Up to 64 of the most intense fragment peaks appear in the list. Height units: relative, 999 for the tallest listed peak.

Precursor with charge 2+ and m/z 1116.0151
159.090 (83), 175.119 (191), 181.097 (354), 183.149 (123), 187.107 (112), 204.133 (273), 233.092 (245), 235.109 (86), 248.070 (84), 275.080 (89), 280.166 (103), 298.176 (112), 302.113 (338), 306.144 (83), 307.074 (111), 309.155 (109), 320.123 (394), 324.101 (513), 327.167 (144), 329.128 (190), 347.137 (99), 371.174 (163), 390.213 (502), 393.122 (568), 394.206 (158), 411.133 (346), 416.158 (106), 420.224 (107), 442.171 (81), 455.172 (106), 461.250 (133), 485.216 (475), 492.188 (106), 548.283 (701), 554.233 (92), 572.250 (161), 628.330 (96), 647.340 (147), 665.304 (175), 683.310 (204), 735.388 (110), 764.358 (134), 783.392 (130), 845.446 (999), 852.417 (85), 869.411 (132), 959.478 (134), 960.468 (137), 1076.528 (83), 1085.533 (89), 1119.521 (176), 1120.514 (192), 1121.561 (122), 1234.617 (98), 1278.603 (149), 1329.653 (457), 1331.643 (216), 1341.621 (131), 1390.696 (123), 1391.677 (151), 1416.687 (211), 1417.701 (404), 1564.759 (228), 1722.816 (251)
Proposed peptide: YC(cam)SVSAFSPIC(cam)NPTVSAWGK - 99%
Modifications: carbamidomethylation on C2 and carbamidomethylation on C11; Molecular formula: C99H147N25O30S2; Theoretical neutral mass: 2230.0187 Da; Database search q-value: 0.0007; Precursor neutral mass: 2230.016 Da
Peak annotations:
204.133  y2 +GK
390.213  y3 +W
461.250  y4 +A
548.283  y5 +S
647.340  y6 +V
845.446  y8 +PT
959.478  y9 +N
1119.521  y10 +C(cam)
1329.653  y12 +PI
1416.687  y13 +S
324.101  b2 +YC(cam)
411.133  b3 +S
187.107  y2-NH3
852.417  y16-H2O²⁺
393.122  b3-H2O
492.188  b4-H2O
235.109  internal-FS
248.070  internal-C(cam)S
275.080  internal-C(cam)N
280.166  internal-SPI-H2O
298.176  internal-SPI
306.144  internal-SAF
329.128  internal-C(cam)SV-H2O
347.137  internal-C(cam)SV
371.174  internal-PIC(cam)
485.216  internal-PIC(cam)N
159.090  Imm-W
1120.514  y10 isotope

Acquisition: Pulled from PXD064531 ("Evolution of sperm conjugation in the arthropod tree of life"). The sample: organism: Cuerna striata; material: spermatostyles (pooled from several males); extract: SDS-PAGE gel slice, in-gel tryptic digest; fraction: gel slice 3. The digest was prepared with trypsin. The experiment used Orbitrap Fusion Lumos as its mass spectrometer.